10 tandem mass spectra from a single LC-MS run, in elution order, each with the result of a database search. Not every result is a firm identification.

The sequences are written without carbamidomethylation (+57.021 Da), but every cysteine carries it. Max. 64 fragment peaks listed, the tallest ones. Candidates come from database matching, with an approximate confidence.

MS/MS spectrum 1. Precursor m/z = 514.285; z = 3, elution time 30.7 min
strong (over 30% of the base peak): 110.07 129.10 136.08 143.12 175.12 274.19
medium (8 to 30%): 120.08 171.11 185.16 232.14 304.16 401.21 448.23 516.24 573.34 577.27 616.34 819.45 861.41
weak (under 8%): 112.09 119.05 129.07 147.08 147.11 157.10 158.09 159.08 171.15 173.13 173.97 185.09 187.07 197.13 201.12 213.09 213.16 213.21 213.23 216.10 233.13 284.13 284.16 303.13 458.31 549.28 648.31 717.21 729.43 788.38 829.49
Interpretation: unidentified

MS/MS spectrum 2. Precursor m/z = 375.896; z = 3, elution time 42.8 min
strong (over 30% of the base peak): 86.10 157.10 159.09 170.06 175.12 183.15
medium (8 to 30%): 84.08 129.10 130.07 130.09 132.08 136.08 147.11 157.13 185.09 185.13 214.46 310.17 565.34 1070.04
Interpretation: not identified

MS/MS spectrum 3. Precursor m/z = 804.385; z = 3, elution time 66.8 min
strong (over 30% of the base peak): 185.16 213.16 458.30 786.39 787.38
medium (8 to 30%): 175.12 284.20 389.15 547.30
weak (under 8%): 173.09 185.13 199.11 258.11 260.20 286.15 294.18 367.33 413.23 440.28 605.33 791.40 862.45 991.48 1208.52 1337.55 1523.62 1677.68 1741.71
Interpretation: VLAEYDGDRALCGEAWM[Oxidation]PTLK
Chance of being right: 99%
Alternatives: -
Theoretical neutral mass: 2410.1297 Da
Fragment annotation: 185.13 is internal-LA, 185.16 is a2, 199.11 is internal-PT, 213.16 is b2, 258.11 is internal-GEA, 260.20 is y2, 284.20 is b3, 413.23 is b4, 440.28 is y4-H2O, 458.30 is y4, 605.33 is y5, 791.40 is y6, 862.45 is y7, 991.48 is y8, 1208.52 is y10

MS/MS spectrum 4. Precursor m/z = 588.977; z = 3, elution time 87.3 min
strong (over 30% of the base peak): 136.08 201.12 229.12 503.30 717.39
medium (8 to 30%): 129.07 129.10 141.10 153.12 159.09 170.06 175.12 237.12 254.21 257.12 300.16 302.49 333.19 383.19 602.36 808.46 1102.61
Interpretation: DIATYVGSGAIDVGITGR
Chance of being right: 85%
Alternatives: DIATYVGSGALDVGITGR - 5%
Theoretical neutral mass: 1763.9054 Da
Fragment annotation, taking the likeliest candidate: 129.07 is internal-GA, 136.08 is imm. Y, 175.12 is y1, 201.12 is a2, 229.12 is b2, 300.16 is b3, 333.19 is y3, 383.19 is b4-H2O, 503.30 is y5, 602.36 is y6, 717.39 is y7

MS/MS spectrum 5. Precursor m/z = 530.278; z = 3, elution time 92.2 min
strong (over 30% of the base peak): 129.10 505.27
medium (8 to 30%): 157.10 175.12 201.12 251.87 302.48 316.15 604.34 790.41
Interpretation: GVDISDLVADVGTTAR
Chance of being right: 90%
Alternatives: -
Theoretical neutral mass: 1587.8104 Da
Fragment annotation: 129.10 is a2, 157.10 is b2, 175.12 is y1, 201.12 is internal-IS, 316.15 is internal-DIS, 505.27 is y5, 604.34 is y6, 790.41 is y8

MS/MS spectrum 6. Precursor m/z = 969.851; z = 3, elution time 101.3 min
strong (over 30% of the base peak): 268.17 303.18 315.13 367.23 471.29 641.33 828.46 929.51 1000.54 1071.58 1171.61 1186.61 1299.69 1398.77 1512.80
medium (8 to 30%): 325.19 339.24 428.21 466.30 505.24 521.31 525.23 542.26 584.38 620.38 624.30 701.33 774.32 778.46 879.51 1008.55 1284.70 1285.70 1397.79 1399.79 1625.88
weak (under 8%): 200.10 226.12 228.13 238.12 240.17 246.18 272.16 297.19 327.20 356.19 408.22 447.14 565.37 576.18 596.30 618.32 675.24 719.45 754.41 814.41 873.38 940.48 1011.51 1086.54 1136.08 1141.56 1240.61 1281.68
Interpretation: LGTPGLVVVESDEDVLLYETGHIPGAVK
Chance of being right: 90%
Alternatives: -
Theoretical neutral mass: 2906.5277 Da
Fragment annotation: 226.12 is internal-PGA, 228.13 is internal-GAV, 246.18 is y2, 268.17 is internal-PGL, 272.16 is b3, 325.19 is internal-PGAV, 367.23 is internal-PGLV, 408.22 is b5-H2O, 447.14 is internal-SDED, 466.30 is internal-PGLVV, 471.29 is y5, 521.31 is b6-H2O, 565.37 is internal-PGLVVV, 584.38 is y6, 620.38 is b7-H2O, 719.45 is b8-H2O, 778.46 is y8, 879.51 is y9, 1008.55 is y10, 1171.61 is y11, 1284.70 is y12, 1285.70 is y12 isotope, 1397.79 is y13

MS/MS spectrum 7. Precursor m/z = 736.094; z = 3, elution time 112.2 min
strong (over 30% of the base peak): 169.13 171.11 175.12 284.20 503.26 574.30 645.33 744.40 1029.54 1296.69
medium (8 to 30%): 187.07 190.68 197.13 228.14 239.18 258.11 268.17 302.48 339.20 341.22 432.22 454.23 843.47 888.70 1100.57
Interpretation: no peptide assigned
Several fragments fit a peptide of similar m/z: GLLIGVALTAPVAGEVVAAAQER [z=3] - 171.11 is b2, 175.12 is y1, 284.20 is b3, 432.22 is y3, 503.26 is y4, 574.30 is y5, 645.33 is y6, 744.40 is y7, 843.47 is y8, 1029.54 is y10, 1100.57 is y11, 1296.69 is y13

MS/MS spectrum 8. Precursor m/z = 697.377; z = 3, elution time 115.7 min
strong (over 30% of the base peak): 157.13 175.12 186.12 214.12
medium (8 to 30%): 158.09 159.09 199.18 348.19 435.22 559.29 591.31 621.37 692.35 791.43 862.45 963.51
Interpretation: NVTADFPLGVLTAVTGVSGSGK
Chance of being right: 90%
Alternatives: -
Theoretical neutral mass: 2089.1055 Da
Fragment annotation: 186.12 is a2, 214.12 is b2, 348.19 is y4, 435.22 is y5, 591.31 is y7, 692.35 is y8, 791.43 is y9, 862.45 is y10, 963.51 is y11

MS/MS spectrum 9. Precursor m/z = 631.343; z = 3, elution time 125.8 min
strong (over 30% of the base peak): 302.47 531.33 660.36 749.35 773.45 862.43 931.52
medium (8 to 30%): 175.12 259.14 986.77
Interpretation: [Gln->pyro-Glu]-QKPDAPEIVSAIEAALTR
Chance of being right: 90%
Alternatives: -
Theoretical neutral mass: 1891.0051 Da
Fragment annotation: 175.12 is y1, 259.14 is y2-NH3, 531.33 is y5, 660.36 is y6, 749.35 is b7, 773.45 is y7, 862.43 is b8, 931.52 is y9

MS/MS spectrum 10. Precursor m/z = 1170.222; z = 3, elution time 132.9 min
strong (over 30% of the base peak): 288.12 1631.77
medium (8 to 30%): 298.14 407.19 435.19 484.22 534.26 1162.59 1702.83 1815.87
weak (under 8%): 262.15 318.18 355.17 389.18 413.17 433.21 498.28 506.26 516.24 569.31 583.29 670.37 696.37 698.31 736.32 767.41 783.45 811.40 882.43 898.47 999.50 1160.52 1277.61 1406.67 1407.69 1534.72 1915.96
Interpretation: unassigned

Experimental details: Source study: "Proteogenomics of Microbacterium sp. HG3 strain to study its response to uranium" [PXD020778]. This one is from Microbacterium sp. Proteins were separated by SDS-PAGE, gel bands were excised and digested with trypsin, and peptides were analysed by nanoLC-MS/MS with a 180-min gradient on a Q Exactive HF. Sample conditions: strain: HG3. Proteins were proteolysed with trypsin. Spectra from Q Exactive HF.